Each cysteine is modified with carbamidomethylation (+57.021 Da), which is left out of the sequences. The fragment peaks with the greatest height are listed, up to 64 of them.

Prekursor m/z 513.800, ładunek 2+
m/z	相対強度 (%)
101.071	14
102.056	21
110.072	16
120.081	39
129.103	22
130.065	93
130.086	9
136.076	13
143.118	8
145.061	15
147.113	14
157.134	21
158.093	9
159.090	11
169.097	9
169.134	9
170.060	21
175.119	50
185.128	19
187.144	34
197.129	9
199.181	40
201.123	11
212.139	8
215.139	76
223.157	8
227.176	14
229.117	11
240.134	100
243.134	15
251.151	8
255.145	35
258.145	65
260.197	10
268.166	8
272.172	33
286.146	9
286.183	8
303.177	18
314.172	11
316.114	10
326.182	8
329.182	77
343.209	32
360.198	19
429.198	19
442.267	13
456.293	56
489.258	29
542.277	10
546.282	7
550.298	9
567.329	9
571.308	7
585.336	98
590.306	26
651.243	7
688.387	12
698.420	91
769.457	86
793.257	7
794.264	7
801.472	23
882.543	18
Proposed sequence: (+43.01)-TLAIELAPR
Reliability: confident, 99%
Modifications: carbamylation on the N-terminus
Monoisotopic mass: 1025.5869 Da
Intensity explained: 60%
Precursor neutral mass: 1025.585 Da
Peak assignments: 102.06 [imm E]; 145.06 [b_1+]; 157.13 [int(LA-CO)]; 158.09 [y_1-NH3+]; 169.10 [int(AP)]; 175.12 [y_1+]; 185.13 [int(LA)]; 215.14 [int(IE-CO)]; 240.13 [b_2-H2O+]; 243.13 [int(IE)]; 255.15 [y_2-NH3+]; 258.15 [b_2+]; 272.17 [y_2+]; 314.17 [int(AIE)]; 326.18 [y_3-NH3+]; 329.18 [b_3+]; 343.21 [y_3+]; 442.27 [b_4+]; 456.29 [y_4+]; 567.33 [y_5-H2O+]; 571.31 [b_5+]; 585.34 [y_5+]; 698.42 [y_6+]; 769.46 [y_7+]; 882.54 [y_8+]

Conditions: The sample was sourced from Homo sapiens. Sample details: material: liver tissue; method: LC-MS/MS, Q Exactive HF. Digestion was done with trypsin. Peptides were fragmented with HCD.